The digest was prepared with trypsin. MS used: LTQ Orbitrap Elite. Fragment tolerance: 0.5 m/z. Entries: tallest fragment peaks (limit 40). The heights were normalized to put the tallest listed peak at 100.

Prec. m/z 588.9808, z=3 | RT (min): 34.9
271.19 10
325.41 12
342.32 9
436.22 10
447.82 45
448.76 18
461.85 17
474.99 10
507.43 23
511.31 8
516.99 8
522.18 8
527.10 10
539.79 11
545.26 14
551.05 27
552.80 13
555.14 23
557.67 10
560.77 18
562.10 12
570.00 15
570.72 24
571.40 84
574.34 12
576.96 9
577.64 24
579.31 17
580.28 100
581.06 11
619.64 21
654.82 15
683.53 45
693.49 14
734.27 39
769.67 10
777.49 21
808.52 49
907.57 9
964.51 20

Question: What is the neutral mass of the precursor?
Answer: M = (m/z − 1.00728) × 3 = 1763.921 Da.

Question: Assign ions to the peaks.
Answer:
ion	m/z
y8++	447.82
y10++	555.14
y11++	619.64
y13++	683.53
y14++	734.27
y15++	777.49
b9++	436.22
b12++	576.96
b6-NH3+	511.31
a3+	271.19
y12++ or b13++	654.82

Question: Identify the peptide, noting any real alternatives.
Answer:
- NPSTGAEVDIPARNVPK: very high, 99%

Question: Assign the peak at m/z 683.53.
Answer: The identity of the m/z 683.53 peak is y13++: the last 13 residues (GAEVDIPARNVPK), charge 2+.

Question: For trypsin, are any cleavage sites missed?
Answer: It contains 1, located after R13.

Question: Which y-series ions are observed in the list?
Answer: y8, y10, y11, y13, y14 and y15.